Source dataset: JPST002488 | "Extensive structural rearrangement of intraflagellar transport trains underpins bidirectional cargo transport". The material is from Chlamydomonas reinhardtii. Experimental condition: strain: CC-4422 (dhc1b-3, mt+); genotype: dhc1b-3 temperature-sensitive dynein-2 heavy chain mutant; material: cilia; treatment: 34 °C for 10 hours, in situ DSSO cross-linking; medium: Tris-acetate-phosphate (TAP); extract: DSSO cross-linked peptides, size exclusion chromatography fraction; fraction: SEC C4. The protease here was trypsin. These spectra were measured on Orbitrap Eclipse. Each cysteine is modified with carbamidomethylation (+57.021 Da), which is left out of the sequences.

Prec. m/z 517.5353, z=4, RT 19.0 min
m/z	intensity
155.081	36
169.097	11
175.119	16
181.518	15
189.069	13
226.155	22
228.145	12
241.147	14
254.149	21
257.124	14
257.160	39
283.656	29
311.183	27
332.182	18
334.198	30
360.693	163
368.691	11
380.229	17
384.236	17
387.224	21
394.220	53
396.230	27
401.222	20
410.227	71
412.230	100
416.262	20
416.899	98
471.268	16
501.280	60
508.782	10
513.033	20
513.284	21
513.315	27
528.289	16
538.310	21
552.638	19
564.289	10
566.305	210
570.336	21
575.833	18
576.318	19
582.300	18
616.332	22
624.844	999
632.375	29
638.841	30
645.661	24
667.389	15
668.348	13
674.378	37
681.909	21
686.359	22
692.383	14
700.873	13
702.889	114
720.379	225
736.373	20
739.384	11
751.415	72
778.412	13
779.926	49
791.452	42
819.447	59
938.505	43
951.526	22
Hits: {"RAPSPGPGVPGRPSSPGPGAIR": "99%"}
Modified residues: none; Formula: C89H147N31O26; Share of listed intensity explained: 87%; Protein: Uncharacterized protein (CHLRE_07g354850v5, A0A2K3DLM1); Species: Chlamydomonas reinhardtii; Precursor neutral mass: 2066.112 Da
What each peak is:
y13^2 624.844
b8 720.379
b6 566.305
b8^2 360.693
y15^2 702.889
b4 412.230
y13^3 416.899
y16^2 751.415
b9^2 410.227
y16^3 501.280
b9 819.447
b4-H2O 394.220
y17^2 779.926
y10 938.505
a9 791.452
y5^2 257.160
y14^2 674.378
PG internal 155.081
y7^2 334.198
b6^2 283.656
y5 513.315
PGR internal 311.183
y13-NH3^2 616.332
y6 570.336
PGV internal 254.149
prec-NH3^4 513.284
a6 538.310
prec-H2O^4 513.033
b9-H2O^2 401.222
y4 416.262
y18^3 552.638
y12^2 576.318
b7^2 332.182
PGRPSS internal 582.300
a4 384.236
y1 175.119
y7 667.389
a8 692.383
b15^2 700.873
b2 228.145
AP internal 169.097